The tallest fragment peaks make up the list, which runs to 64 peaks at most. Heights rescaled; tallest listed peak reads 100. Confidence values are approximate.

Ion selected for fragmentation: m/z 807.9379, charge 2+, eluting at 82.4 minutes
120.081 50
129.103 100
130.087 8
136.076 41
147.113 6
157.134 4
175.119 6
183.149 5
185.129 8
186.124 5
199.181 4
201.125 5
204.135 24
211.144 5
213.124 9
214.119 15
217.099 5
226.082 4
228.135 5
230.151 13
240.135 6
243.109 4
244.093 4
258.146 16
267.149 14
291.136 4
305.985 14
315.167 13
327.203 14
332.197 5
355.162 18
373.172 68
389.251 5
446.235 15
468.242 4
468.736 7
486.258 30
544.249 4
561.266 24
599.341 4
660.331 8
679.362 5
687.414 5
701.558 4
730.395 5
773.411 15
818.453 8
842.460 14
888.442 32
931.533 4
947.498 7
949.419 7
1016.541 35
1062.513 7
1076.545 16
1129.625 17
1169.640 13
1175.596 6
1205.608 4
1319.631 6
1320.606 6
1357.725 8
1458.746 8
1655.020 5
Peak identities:
m/z 147.113: y1 +K
m/z 204.135: y2 +G
m/z 332.197: y3 +Q
m/z 446.235: y4 +N
m/z 561.266: y5 +D
m/z 660.331: y6 +V
m/z 773.411: y7 +L
m/z 888.442: y8 +D
m/z 1016.541: y9 +K
m/z 1129.625: y10 +L
m/z 1357.725: y12 +DL
m/z 679.362: y12^2+
m/z 258.146: b2 +(cam)-VT
m/z 373.172: b3 +D
m/z 486.258: b4 +L
m/z 599.341: b5 +L
m/z 842.460: b7 +KD
m/z 1169.640: b10 +LVD
m/z 130.087: y1-NH3
m/z 186.124: y2-H2O
m/z 315.167: y3-NH3
m/z 240.135: b2-H2O
m/z 355.162: b3-H2O
m/z 468.242: b4-H2O
m/z 129.103: a1
m/z 230.151: a2
m/z 243.109: internal-NQ
Putative peptide: (cam)-VTDLLKDLVDNQGK
Certainty: 0.70
Alternatives: something unlisted - 0.30

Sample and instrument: Species: Clostridioides difficile 630. Sample conditions: strain: 630; material: spores; extract: total spore proteins, urea 8 M. Proteins were proteolysed with trypsin. Instrument used: Q Exactive HF. Fragmentation used: HCD.